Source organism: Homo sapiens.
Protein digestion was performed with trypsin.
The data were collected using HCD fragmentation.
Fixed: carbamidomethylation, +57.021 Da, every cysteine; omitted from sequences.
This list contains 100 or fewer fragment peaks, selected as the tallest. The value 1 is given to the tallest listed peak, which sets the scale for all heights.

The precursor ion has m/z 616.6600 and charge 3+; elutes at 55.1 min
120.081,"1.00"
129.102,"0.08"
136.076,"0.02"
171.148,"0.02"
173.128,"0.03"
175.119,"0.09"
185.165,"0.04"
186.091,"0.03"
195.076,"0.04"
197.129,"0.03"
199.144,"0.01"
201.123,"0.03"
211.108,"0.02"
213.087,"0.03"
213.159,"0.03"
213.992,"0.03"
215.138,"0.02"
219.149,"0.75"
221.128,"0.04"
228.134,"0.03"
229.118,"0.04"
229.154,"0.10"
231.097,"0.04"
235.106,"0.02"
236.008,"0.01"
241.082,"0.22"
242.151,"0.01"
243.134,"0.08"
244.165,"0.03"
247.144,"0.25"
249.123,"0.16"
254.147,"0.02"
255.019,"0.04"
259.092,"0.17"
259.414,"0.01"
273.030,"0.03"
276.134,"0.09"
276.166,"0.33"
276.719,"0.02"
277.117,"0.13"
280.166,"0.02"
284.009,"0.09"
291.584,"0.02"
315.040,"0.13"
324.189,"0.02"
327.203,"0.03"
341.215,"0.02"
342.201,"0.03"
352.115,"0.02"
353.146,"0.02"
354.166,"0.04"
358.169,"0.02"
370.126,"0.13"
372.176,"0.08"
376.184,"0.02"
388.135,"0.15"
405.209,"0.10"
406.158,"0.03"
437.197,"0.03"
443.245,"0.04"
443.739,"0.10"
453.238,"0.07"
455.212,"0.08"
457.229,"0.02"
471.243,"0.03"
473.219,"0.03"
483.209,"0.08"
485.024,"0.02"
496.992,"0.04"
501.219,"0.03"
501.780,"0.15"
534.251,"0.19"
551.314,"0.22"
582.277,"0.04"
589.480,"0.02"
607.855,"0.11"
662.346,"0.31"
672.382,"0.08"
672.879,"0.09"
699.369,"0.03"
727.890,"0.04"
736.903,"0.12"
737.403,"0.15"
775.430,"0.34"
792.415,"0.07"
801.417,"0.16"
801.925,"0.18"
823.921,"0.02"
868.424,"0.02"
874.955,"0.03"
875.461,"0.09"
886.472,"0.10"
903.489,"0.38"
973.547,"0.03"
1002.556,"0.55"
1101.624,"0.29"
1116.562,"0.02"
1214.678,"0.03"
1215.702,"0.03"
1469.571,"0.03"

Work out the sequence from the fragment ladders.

For precursor m/z 616.6600 and charge 3+: neutral mass 1846.958 Da.

The y series goes from the C-terminus, and its starting value is water plus a proton (19.018):
y1 175.119: +156.101 = R
y2 276.166: +101.047 = T
y3 405.209: +129.043 = E
y4 534.251: +129.042 = E
y5 662.346: +128.095 = K
y6 775.430: +113.084 = L/I
y7 903.489: +128.059 = Q
y8 1002.556: +99.067 = V
y9 1101.624: +99.068 = V
How far from the last y ion to MH+? 746.34 = an unresolved gap

b-ion ladder, read starting at the N-terminus, from a single proton (1.007):
b2 247.144: +246.137 = a gap, perhaps F + V
b3 376.184: +129.040 = E

Between the cleavages of b 376.184 and y 1101.624, by the precursor mass: 371.16 = an unresolved gap

Sequence with mass gaps: <246.137>E<371.16>VVQLKEETR. L = Leu or Ile.

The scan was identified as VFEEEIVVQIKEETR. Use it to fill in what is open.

246.137: VF, 246.137 by calculation
371.16: EEI, 371.169 by calculation
Peptide mass: 1846.968 Da (calculated).

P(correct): 0.99
Peaks accounted for: 120.08 = imm F, 219.15 = a2, 1002.56 = y8, 903.49 = y7, 775.43 = y6, 276.17 = y2, 662.35 = y5, 1101.62 = y9, 247.14 = b2, 241.08 = internal EE-H2O, 551.31 = y9²⁺, 534.25 = y4, 801.93 = y13²⁺ iso1, 259.09 = internal EE, 249.12 = internal FE-CO, 801.42 = y13²⁺, 737.40 = y12²⁺ iso1, 501.78 = y8²⁺, 388.14 = internal EEE, 277.12 = internal FE, 370.13 = internal EEE-H2O, 736.90 = y12²⁺, 607.86 = y10²⁺, 405.21 = y3, 443.74 = y7-NH3²⁺, 175.12 = y1, 672.88 = y11²⁺ iso1, 243.13 = internal EI, 672.38 = y11²⁺, 372.18 = internal EEI, 792.42 = y13-H2O²⁺, 354.17 = internal EEI-H2O, 727.89 = y12-H2O²⁺, 231.10 = internal ET, 443.25 = y7-H2O²⁺, 185.17 = internal IV-CO, 213.16 = internal IV, 228.13 = internal VQ, 501.22 = internal EEEI, 342.20 = internal EIV, 406.16 = internal FEE, 471.24 = internal EEIV, 874.96 = y14²⁺, 327.20 = internal VVQ, 213.09 = internal ET-H2O, 324.19 = internal EIV-H2O, 215.14 = internal EI-CO, 376.18 = b3, 171.15 = internal VV-CO, 341.22 = internal VQI, 242.15 = internal QI, 199.14 = internal VV